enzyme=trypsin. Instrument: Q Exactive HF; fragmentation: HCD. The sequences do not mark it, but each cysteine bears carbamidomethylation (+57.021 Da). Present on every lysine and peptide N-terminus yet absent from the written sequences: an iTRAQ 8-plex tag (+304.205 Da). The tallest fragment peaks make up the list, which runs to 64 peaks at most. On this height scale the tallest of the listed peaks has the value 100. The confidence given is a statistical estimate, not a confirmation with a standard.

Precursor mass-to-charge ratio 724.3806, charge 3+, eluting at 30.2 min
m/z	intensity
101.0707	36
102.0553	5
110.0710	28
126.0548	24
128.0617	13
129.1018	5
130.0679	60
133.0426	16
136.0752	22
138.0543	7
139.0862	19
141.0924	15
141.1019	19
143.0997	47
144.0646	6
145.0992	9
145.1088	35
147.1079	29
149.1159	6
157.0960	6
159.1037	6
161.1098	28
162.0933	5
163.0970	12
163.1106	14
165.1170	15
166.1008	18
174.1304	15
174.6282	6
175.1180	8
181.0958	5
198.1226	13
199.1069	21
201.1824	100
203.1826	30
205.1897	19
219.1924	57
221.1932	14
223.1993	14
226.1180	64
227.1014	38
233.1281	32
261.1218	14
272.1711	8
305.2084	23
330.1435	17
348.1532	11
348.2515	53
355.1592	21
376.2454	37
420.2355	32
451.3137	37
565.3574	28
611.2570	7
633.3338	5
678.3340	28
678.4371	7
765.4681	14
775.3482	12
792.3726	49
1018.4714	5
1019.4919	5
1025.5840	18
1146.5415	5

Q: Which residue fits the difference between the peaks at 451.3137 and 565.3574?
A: The residue matching the gap of 114.0437 is asparagine (N), residue mass 114.0429.

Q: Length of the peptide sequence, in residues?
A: Residues: 14.

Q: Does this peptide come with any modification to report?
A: Modifications to report: none.

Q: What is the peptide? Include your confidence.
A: DSGNNPEQPYSLNK
Reliability: strong

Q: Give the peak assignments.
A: 101.0707 imm. Q | 102.0553 imm. E | 136.0752 imm. Y | 305.2084 tag ion | 420.2355 b1 | 451.3137 y1 | 565.3574 y2 | 633.3338 y8-NH3 2+ | 678.3340 b4 | 678.4371 y3 | 765.4681 y4 | 775.3482 b5-NH3 | 792.3726 b5 | 1018.4714 b7 | 1025.5840 y6 | 1146.5415 b8

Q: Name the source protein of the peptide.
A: Isoform B of Microtubule-associated protein Jupiter (Jupiter, Q9I7K0-3), residues 71 to 84.

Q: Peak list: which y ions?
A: y1, y2, y3, y4 and y6.

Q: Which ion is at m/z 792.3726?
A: Assignment for m/z 792.3726: b5, i.e. the first 5 residues (DSGNN), charge 1+.